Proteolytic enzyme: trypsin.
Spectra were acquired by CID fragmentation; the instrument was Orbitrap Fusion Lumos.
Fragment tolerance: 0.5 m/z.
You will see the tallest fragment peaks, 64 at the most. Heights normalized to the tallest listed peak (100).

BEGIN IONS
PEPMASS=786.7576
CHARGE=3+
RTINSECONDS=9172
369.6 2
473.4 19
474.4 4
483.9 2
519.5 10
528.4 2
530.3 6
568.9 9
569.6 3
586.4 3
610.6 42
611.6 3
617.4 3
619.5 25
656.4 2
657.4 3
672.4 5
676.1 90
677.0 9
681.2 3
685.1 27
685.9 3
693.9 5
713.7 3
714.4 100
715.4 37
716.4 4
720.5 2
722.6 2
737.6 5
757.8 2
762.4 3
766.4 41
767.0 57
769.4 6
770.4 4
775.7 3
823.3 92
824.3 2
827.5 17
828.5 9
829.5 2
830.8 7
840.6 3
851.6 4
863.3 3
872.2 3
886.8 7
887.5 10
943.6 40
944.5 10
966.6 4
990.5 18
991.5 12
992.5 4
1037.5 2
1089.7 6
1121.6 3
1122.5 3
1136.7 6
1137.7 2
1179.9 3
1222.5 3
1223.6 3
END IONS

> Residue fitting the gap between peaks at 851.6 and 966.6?
Subtraction gives 115.0, which matches the residue mass of aspartate (D) (115.0).

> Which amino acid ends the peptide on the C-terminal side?
It is arginine (R).

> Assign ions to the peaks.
{"530.3": "y4", "617.4": "y5", "714.4": "y6", "827.5": "y7", "990.5": "y8", "1121.6": "y9", "1222.5": "y10", "528.4": "b3", "851.6": "b6", "966.6": "b7", "519.5": "b8^2", "1136.7": "b9", "568.9": "b9^2", "619.5": "b10^2", "685.1": "b11^2", "766.4": "b12^2", "823.3": "b13^2", "720.5": "b5-H2O", "610.6": "b10-H2O^2", "676.1": "b11-H2O^2", "715.4": "y6 isotope", "828.5": "y7 isotope", "991.5": "y8 isotope", "1137.7": "b9 isotope", "1223.6": "y10 isotope"}

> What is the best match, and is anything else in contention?
(tmt)-GIQPLLDAVTMYLPSPEER 0.99

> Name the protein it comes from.
Ribosome-releasing factor 2, mitochondrial (GFM2, Q969S9), residues 337 to 355.

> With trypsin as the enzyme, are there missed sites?
No.